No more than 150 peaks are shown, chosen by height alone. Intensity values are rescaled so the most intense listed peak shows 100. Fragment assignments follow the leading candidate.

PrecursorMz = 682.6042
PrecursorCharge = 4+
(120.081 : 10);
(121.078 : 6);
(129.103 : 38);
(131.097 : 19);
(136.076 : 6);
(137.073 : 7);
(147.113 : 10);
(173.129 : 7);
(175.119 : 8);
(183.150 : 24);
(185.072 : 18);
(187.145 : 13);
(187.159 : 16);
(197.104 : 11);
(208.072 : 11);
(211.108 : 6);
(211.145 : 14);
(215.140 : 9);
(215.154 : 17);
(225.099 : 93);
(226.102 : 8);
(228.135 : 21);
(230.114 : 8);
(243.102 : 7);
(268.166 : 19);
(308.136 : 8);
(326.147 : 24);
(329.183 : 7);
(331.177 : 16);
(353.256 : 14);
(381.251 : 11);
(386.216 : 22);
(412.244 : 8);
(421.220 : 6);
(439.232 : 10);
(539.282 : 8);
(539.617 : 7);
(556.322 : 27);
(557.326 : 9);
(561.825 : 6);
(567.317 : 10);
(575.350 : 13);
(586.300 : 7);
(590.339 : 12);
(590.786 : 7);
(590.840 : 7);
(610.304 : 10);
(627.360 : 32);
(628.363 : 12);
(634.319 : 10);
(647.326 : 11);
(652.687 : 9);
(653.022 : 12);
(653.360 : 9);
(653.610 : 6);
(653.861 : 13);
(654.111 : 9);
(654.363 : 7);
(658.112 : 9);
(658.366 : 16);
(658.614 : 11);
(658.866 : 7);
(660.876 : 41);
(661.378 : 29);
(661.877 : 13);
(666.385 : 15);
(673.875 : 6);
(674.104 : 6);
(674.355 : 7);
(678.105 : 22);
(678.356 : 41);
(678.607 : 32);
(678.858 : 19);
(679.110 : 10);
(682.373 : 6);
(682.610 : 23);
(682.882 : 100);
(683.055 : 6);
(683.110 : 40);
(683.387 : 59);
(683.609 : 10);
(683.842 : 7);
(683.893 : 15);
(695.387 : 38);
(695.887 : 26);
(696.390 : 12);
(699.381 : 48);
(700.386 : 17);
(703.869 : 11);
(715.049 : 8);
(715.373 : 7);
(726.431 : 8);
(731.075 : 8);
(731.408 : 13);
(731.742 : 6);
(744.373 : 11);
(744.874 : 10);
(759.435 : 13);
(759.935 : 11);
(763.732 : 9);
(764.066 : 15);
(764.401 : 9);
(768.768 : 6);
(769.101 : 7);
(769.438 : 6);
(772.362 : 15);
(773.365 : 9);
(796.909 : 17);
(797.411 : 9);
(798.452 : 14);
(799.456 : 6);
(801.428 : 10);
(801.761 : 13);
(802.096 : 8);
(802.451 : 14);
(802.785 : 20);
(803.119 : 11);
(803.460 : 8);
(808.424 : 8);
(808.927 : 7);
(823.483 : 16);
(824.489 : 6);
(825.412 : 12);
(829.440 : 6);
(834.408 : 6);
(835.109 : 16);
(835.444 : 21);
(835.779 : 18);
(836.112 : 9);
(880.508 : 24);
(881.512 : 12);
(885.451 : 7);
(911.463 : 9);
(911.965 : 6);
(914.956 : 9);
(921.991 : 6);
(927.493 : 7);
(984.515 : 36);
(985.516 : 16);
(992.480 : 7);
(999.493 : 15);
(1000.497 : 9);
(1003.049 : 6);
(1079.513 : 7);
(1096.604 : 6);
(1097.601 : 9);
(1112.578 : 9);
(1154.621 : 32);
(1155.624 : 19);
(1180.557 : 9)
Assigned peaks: 225.10 [b2] | 660.88 [y14^2] | 678.36 [prec-17^4] | 695.39 [y15-98^2] | 678.61 [prec-17^4 iso1] | 627.36 [y6] | 661.38 [y14^2 iso1] | 556.32 [y5] | 695.89 [y15-98^2 iso1] | 326.15 [b3] | 880.51 [y9] | 183.15 [IP-28 internal] | 682.61 [prec^4] | 386.22 [y3] | 678.11 [prec-18^4] | 228.14 [LN internal] | 835.44 [y24^3 iso1] | 268.17 [PVA internal] | 678.86 [prec-17^4 iso2] | 835.78 [y24^3 iso2] | 835.11 [y24^3] | 658.37 [prec-98^4 iso1] | 823.48 [y8] | 999.49 [b9] | 772.36 [b7] | 764.07 [y22^3 iso1] | 211.15 [IP internal] | 801.76 [y23^3 iso1] | 759.44 [y16-98^2] | 661.88 [y14^2 iso2] | 187.15 [TL-28 internal] | 653.02 [y19^3 iso1] | 881.51 [y9 iso1] | 628.36 [y6 iso1] | 696.39 [y15-98^2 iso2] | 744.37 [y15^2] | 658.61 [prec-98^4 iso2] | 759.94 [y16-98^2 iso1] | 197.10 [a2] | 679.11 [prec-17^4 iso3] | 439.23 [b4] | 744.87 [y15^2 iso1] | 120.08 [Imm-F] | 801.43 [y23^3] | 763.73 [y22^3] | 215.14 [TL internal] | 557.33 [y5 iso1] | 653.36 [y19^3 iso2] | 764.40 [y22^3 iso2] | 773.37 [b7 iso1] | 1112.58 [b10] | 652.69 [y19^3] | 836.11 [y24^3 iso3] | 1000.50 [b9 iso1] | 658.11 [prec-98^4] | 539.28 [y16^3] | 802.10 [y23^3 iso2] | 226.10 [b2 iso1] | 175.12 [y1] | 308.14 [b3-18] | 726.43 [y7] | 412.24 [y8^2] | 808.42 [y16^2] | 658.87 [prec-98^4 iso3] | 808.93 [y16^2 iso1] | 885.45 [b8] | 539.62 [y16^3 iso1] | 586.30 [b5] | 421.22 [b4-18] | 824.49 [y8 iso1] | 921.99 [y18^2] | 561.83 [y12^2]
Potential peptides: {"SHTLFADLNIKS[+79.9663]PTGGKGPVAGIPNR": "secure"}
Chemical formula: C117H192N35O38P
Cleavages seen: 18 of 25
Protein's organism: Arabidopsis thaliana
Neutral mass: 2726.388 Da

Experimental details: Taxon: Arabidopsis thaliana. Recorded for this sample: material: aerial parts; treatment: wind 4 m/s for 5 min; genotype: MKK1-TurboID transgenic. The mass spectrometer was Orbitrap Fusion Lumos.